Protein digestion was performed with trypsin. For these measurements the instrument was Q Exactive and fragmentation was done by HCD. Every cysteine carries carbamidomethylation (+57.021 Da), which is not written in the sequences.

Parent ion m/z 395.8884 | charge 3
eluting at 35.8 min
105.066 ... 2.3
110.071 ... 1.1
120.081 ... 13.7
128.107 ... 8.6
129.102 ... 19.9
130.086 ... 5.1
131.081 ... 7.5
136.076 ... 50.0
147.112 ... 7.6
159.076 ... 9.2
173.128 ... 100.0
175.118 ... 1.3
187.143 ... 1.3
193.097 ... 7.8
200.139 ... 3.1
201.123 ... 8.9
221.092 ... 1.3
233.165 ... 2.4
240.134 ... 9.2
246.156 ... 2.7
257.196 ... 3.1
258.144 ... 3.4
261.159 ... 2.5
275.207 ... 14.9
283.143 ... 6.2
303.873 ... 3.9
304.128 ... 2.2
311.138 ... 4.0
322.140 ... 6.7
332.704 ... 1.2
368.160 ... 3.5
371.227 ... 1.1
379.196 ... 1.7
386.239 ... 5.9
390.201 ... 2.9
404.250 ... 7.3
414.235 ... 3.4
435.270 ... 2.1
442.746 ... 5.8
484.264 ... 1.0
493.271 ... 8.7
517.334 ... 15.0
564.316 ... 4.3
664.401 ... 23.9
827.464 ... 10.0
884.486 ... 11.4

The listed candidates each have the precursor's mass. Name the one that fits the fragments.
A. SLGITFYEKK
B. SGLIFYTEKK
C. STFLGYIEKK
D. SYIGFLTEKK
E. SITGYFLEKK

SITGYFLEKK, option E. How many b and y ions match? 7 for A, 5 for B, 4 for C, 3 for D and 12 for E.

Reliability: 99%
Explained peaks: imm. F 120.081, y1-H2O 129.102, y1-NH3 130.086, int(TG-CO) 131.081, imm. Y 136.076, y1 147.112, int(TG) 159.076, a2 173.128, int(GY-CO) 193.097, b2 201.123, int(GY) 221.092, int(FL-CO) 233.165, int(EK-H2O) 240.134, y2-H2O 257.196, int(EK) 258.144, int(FL) 261.159, y2 275.207, int(YF-CO) 283.143, int(TGY-H2O) 304.128, int(YF) 311.138, int(TGY) 322.140, y5++ 332.704, int(GYF) 368.160, int(LEK) 371.227, y3-H2O 386.239, int(FLE) 390.201, y3 404.250, y6++ 414.235, y7++ 442.746, y8-H2O++ 484.264, y8++ 493.271, y4 517.334, y5 664.401, y6 827.464, y7 884.486